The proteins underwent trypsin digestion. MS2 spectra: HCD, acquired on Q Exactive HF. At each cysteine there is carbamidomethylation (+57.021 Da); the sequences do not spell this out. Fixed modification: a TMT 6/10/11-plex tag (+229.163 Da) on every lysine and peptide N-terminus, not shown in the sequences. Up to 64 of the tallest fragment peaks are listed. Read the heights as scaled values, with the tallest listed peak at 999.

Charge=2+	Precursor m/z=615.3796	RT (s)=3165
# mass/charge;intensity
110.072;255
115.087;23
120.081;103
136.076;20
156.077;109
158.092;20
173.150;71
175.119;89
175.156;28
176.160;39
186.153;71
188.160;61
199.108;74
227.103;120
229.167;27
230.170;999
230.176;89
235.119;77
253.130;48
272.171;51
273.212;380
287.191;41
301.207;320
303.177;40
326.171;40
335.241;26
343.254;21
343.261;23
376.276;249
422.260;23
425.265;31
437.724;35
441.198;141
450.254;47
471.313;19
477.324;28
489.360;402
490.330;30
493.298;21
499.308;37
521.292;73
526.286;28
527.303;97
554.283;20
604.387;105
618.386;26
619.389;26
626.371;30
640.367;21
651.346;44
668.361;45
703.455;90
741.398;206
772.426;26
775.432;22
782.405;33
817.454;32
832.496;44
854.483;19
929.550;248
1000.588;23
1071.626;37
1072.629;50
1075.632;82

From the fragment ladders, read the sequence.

The neutral mass calculated from the precursor m/z 615.3796 and charge 2+ is 1228.745 Da.

Take water plus a proton (19.018) as the start and read the y series from the C-terminus:
y1 376.276: +357.258 = K(+229.16)
y2 489.360: +113.084 = L/I
y3 604.387: +115.027 = D
y4 703.455: +99.068 = V
y5 832.496: +129.041 = E
y6 929.550: +97.054 = P
Taking the last y ion from MH+ leaves 300.20 = A with the terminal +229.16

The b ladder begins at 1.007 (a proton) and is read from the N-terminus:
b1 301.207: +300.200 = A with the terminal +229.16
b3 527.303: +226.096 = a gap (could be E + P, in either order)
b4 626.371: +99.068 = V
b5 741.398: +115.027 = D
b6 854.483: +113.085 = L/I
MH+ less water exceeds the last b ion by 357.26, corresponding to K(+229.16)

The peptide in the match is APEVDIK, at 1228.743 Da by calculation. Telling L from I takes more than these masses.

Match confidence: very high, 99%
Peak assignments:
- 230.170: intact tag
- 273.212: a1
- 301.207: b1
- 326.171: int PEV
- 376.276: y1
- 441.198: int PEVD
- 489.360: y2
- 499.308: a3
- 527.303: b3
- 554.283: int PEVDI
- 604.387: y3
- 626.371: b4
- 703.455: y4
- 741.398: b5
- 832.496: y5
- 854.483: b6
- 929.550: y6
Probable second peptide in the scan: GYAFNHSADFETVR/3 at m/z 614.97, with y1 175.119, b2 450.254, b3 521.292, y5 651.346, b4 668.361, b5 782.405